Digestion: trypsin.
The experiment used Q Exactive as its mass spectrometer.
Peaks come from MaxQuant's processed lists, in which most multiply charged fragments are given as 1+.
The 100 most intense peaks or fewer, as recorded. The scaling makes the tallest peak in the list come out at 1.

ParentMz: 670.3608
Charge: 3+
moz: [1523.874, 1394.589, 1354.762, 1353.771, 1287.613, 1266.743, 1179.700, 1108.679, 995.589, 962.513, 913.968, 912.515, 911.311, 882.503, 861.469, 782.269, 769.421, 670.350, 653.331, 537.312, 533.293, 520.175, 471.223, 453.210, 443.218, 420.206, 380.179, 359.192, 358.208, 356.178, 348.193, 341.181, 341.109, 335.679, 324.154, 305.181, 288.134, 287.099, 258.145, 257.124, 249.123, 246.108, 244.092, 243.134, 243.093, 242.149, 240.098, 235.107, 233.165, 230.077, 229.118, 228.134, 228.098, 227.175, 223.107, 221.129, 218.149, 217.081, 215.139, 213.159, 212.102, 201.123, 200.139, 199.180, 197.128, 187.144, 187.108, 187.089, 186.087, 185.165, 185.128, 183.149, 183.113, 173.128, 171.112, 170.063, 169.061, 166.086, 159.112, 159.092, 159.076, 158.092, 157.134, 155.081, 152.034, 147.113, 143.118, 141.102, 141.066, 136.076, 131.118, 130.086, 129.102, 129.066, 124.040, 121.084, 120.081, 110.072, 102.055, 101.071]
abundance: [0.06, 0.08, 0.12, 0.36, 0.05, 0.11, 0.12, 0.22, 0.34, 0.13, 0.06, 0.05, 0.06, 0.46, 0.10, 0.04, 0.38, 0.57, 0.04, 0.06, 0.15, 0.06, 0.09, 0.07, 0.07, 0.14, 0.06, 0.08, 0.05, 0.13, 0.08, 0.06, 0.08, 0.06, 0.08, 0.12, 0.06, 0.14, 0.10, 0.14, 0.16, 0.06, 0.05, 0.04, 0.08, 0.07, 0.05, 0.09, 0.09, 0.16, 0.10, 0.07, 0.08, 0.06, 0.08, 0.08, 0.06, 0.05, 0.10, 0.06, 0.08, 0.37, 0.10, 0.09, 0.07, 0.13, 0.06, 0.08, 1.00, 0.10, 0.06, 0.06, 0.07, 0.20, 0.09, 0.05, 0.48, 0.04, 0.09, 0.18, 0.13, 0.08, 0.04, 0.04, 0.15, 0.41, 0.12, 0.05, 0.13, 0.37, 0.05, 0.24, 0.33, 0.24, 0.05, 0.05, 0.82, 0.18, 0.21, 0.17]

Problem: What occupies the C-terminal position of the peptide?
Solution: K = lysine.

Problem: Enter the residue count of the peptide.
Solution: The peptide has 20 residues.

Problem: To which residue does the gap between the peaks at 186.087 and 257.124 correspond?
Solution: gap=71.037; residue=alanine (A); residue mass=71.037

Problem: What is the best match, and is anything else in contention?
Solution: GQANDGLSSALLLVHLDSAK, 99%

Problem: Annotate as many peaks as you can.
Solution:
101.071  immonium Q
110.072  immonium H
129.102  y1-18
130.086  y1-17
141.066  internal-SA-18
143.118  internal-GL-28
147.113  y1
157.134  internal-AL-28
158.092  a2
159.076  internal-SA
169.061  b2-17
170.063  b2-17 iso1
171.112  internal-GL
185.128  internal-AL
185.165  internal-LV-28
186.087  b2
187.089  b2 iso1
199.180  internal-LL-28
200.139  y2-18
201.123  y2-17
213.159  internal-LV
218.149  y2
227.175  internal-LL
228.098  internal-SSA-18
229.118  internal-LD
230.077  internal-ND
240.098  b3-17
246.108  internal-SSA
257.124  b3
258.145  y5-18(2+)
287.099  internal-NDG
305.181  y3
335.679  y6(2+)
359.192  internal-LSSA
420.206  y4
453.210  internal-HLDS
533.293  y5
653.331  y6-17
769.421  y7
882.503  y8
995.589  y9
1108.679  y10
1179.700  y11
1266.743  y12
1353.771  y13
1523.874  y15

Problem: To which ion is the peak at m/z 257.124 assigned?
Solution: The identity of the m/z 257.124 peak is b3: the first 3 residues (GQA), charge 1+.

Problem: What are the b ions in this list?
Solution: b2 and b3.

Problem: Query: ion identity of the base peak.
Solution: Assignment for m/z 186.087: b2, i.e. the first 2 residues (GQ), charge 1+.